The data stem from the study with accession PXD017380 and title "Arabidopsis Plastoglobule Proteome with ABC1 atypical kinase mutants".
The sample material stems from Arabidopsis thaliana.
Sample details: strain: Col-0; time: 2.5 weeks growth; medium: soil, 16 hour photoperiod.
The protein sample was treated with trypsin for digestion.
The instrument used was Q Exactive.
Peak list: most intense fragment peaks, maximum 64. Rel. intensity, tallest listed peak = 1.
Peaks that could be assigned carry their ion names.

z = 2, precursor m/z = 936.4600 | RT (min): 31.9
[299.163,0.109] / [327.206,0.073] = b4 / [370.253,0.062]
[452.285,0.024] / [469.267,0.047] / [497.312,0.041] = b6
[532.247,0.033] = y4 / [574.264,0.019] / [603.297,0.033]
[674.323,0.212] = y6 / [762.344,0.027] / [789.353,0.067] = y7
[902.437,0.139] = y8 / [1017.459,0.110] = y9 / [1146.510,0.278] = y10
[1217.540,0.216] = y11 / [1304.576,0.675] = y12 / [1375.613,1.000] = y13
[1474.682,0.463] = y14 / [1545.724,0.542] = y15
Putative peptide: GVAVAVASAEDIDAANNER
Estimated probability: 99%
Alternatives: none in contention
Elemental formula: C76H126N24O31 | Share of listed intensity explained: 92% | Precursor neutral mass: 1870.905 Da